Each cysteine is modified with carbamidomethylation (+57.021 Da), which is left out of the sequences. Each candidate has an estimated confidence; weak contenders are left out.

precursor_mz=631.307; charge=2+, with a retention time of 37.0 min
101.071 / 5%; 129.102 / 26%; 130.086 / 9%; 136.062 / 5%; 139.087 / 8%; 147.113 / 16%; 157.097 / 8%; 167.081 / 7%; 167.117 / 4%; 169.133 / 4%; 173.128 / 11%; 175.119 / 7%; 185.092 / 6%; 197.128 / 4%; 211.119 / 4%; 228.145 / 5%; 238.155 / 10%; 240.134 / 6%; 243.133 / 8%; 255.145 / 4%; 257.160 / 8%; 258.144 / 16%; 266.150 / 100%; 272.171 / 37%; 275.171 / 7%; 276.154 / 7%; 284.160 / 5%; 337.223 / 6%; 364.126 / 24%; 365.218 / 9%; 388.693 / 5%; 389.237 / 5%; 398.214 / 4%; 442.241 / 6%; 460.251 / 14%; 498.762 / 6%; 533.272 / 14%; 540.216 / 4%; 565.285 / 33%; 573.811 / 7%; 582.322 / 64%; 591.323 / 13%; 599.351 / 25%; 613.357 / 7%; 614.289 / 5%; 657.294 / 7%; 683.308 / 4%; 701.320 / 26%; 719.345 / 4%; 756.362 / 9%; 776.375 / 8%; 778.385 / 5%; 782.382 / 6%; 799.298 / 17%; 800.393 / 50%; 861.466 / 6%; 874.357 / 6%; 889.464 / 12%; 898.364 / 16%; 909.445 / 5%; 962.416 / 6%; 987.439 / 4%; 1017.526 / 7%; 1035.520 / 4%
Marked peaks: immonium Q at 101.07; y(1)-H2O at 129.10; y(1)-NH3 at 130.09; y(1) at 147.11; b(2)-NH3 at 211.12; b(2) at 228.15; y(2)-H2O at 257.16; y(2)-NH3 at 258.14; y(2) at 275.17; b(10)-H3PO4^2+ at 388.69; b(7)-H3PO4 at 565.29; p-H3PO4^2+ at 582.32; y(6) at 599.35; b(10)-H3PO4 at 776.38; b(10) at 874.36; b(11)-H3PO4 at 889.46; b(11) at 987.44; b(12)-H3PO4 at 1017.53
Suggested sequence: ARGPGGS[Phospho]PGGLQK
ID confidence: 99%
Calculated mass: 1260.5976 Da
Share of listed intensity explained: 33%
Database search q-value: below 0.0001
Precursor neutral mass: 1260.599 Da

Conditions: The study's record names Macaca mulatta and Rattus norvegicus. Recorded for this sample: material: dorsolateral prefrontal cortex; time: 25.3 years of age; age group: aged; extract: heat-stable fraction, TiO2 phosphopeptide enrichment. Enzymatic digestion was performed using trypsin. The data come from Q Exactive.